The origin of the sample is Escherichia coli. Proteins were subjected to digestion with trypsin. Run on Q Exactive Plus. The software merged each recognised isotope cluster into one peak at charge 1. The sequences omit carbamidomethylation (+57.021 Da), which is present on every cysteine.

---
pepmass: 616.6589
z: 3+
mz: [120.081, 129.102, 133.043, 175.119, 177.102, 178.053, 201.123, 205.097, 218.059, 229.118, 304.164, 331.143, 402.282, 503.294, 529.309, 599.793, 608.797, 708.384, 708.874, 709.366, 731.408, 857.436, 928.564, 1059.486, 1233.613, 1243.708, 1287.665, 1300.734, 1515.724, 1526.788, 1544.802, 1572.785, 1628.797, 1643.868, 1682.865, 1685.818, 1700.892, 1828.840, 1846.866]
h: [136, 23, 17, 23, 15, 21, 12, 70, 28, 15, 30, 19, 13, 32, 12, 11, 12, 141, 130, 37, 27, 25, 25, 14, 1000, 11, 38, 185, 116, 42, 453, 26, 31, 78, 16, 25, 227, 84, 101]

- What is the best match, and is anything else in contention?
  FGVEDGSVEGLRAEVRK (confident, 99%)

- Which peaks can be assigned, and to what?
  402.28 y(3) +VRK; 928.56 y(8); 529.31 y(9)^2+ +E; 1243.71 y(11) +SV; 1300.73 y(12) +G; 708.38 y(13)^2+ +D; 1544.80 y(14) +E; 1643.87 y(15) +V; 1700.89 y(16) +G; 205.10 b(2) +FG; 304.16 b(3) +V; 129.10 y(1)-H2O; 1526.79 y(14)-H2O; 177.10 a(2); 201.12 int. VE-CO; 229.12 int. VE; 120.08 immonium F

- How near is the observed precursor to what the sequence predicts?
  Error in ppm: +0.6 (calculated m/z 616.6585).

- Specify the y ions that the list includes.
  y3, y8, y9, y11, y12, y13, y14, y15 and y16.

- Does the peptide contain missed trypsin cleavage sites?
  2; cleavage was missed after R12 and R16.